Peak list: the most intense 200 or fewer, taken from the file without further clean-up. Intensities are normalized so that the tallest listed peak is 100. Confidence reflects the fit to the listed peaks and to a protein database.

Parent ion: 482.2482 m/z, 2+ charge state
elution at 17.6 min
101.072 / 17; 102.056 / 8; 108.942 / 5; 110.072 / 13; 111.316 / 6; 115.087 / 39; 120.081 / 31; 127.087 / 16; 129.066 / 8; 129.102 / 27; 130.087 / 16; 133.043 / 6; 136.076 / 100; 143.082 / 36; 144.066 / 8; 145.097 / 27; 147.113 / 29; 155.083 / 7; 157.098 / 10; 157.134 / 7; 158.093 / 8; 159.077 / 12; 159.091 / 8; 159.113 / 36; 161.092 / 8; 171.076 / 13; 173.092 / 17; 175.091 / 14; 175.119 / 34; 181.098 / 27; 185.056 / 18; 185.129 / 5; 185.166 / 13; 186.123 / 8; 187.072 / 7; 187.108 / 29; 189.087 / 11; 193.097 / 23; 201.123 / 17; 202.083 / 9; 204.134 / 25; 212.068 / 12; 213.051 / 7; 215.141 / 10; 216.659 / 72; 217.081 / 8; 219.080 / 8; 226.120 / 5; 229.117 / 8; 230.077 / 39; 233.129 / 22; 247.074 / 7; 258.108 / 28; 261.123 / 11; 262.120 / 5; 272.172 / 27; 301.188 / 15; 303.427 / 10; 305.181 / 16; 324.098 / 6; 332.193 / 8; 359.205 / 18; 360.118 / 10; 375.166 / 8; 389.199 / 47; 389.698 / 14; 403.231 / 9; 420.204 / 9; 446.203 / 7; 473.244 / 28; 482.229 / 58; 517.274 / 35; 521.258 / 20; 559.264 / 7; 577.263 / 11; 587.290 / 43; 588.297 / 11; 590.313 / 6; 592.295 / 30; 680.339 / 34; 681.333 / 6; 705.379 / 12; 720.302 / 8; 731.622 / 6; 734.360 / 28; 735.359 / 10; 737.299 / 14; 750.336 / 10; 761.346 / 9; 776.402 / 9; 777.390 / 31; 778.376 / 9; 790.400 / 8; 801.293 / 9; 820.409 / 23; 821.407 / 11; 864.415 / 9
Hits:
- VSPYNAQGK - 99%
Modified residues: none | Molecular formula: C42H66N12O14 | Calculated monoisotopic mass: 962.4821 Da | Explained intensity: 31% | Backbone bonds with an ion: 8 of 8 | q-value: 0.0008 | Order not fixed by the main ion series: none
Matched peaks:
- y1, 147.113
- y2, 204.134
- y3, 332.193
- y4, 403.231
- y5, 517.274
- y6, 680.339
- y7, 777.390
- y7(2+), 389.199
- y8, 864.415
- b2, 187.108
- y1-H2O, 129.102
- y1-NH3, 130.087
- y2-H2O, 186.123
- a2, 159.113
- precursor-H2O(2+), 473.244
- internal PYN, 375.166
- internal PYNA, 446.203
- immonium Q, 101.072
- immonium Y, 136.076
- y7(2+) M+1, 389.698

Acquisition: Proteolysis was carried out with trypsin. MS/MS fragmentation: HCD.